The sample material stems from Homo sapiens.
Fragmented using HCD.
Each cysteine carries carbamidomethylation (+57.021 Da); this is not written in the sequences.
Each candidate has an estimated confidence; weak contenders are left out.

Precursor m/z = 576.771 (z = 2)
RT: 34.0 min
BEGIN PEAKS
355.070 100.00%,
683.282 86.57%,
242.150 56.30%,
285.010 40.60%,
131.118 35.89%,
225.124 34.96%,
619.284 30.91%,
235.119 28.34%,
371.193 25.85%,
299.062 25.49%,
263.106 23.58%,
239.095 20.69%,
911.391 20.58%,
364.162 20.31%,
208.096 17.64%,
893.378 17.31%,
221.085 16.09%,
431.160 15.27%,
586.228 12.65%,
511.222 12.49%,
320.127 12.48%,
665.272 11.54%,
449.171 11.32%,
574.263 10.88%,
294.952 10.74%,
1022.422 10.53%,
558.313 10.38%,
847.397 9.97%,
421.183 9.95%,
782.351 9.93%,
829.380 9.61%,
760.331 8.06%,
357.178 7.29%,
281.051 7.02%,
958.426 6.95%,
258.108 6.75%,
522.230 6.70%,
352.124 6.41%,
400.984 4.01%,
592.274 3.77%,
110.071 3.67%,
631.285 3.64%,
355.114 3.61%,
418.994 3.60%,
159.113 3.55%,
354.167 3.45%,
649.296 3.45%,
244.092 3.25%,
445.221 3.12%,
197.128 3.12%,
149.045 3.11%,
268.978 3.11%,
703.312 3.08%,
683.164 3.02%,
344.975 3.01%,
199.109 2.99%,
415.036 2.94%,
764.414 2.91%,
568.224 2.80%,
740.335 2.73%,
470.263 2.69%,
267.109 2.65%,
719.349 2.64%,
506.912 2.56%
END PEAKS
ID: LQEVPHEGPM(ox), 0.99
Modifications: oxidation on M10
Molecular formula: C49H77N13O17S
Calculated mass: 1151.5281 Da
Matched intensity: 56%
Precursor neutral mass: 1151.527 Da
Order not fixed by the main ion series: L1-Q2, P9-M10
Peak annotations:
110.07 → immonium H
197.13 → internal-VP
199.11 → y2-64
225.12 → b2-17
235.12 → internal-PH
242.15 → b2
258.11 → internal-QE
263.11 → y2
267.11 → internal-HE
320.13 → y3
354.17 → b3-17
357.18 → internal-QEV
364.16 → internal-PHE
371.19 → b3
421.18 → internal-PHEG
431.16 → y4-18
449.17 → y4
470.26 → b4
511.22 → y9-18^2
522.23 → y5-64
568.22 → y5-18
586.23 → y5
619.28 → y6-64
665.27 → y6-18
683.28 → y6
782.35 → y7
847.40 → y8-64
893.38 → y8-18
911.39 → y8
1022.42 → y9-17